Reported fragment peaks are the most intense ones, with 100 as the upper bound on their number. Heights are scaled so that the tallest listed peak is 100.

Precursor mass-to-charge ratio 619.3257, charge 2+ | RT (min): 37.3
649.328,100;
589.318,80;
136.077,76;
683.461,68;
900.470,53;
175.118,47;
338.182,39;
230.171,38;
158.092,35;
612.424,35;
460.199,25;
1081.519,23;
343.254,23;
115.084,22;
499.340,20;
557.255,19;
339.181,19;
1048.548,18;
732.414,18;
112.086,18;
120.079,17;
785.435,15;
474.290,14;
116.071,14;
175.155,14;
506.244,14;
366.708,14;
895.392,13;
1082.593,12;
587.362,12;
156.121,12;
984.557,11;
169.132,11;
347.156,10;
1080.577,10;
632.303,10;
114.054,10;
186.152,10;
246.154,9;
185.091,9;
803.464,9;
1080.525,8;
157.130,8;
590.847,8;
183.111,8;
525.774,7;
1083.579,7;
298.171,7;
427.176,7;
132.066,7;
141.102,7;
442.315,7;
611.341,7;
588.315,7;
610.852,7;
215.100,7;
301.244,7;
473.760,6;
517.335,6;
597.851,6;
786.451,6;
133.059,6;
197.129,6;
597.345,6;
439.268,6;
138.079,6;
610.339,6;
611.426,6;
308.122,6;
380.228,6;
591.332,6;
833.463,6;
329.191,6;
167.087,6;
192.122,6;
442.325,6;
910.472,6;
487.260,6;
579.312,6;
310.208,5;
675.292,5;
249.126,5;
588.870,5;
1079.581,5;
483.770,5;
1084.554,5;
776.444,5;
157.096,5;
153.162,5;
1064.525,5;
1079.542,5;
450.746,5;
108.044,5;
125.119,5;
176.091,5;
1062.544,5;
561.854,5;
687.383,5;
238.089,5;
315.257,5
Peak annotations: 649.328 -> y5+, 589.318 -> b3+, 136.077 -> Y immonium, 900.470 -> b6+, 175.118 -> y1+, 338.182 -> y2+, 230.171 -> whole tag, 158.092 -> y1-NH3+, 343.254 -> b1+, 112.086 -> R-NH3 immonium, 785.435 -> b5+, 474.290 -> b2+, 895.392 -> y7+, 632.303 -> y5-NH3+, 315.257 -> a1+
Candidate sequences:
#1 (tmt)-IMDPVDYR 95%
Modifications: a TMT 6/10/11-plex tag on the N-terminus; Theoretical neutral mass: 1236.6375 Da; Error: -0.6 ppm; Matched intensity: 41%; Cleavages seen: 6 of 7; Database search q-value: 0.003; Measured neutral mass: 1236.637 Da

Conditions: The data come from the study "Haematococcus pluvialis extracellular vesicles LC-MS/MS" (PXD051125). The study profiles the proteins of extracellular vesicles isolated from the culture medium of the microalga Haematococcus pluvialis at three growth stages (green vegetative motile, green nonmotile, red nonmotile cyst), grown under high light and sodium acetate stress. Two biological replicates per stage were TMT-labelled, pooled, and fractionated by HPLC before LC-MS/MS. The proteins underwent trypsin digestion.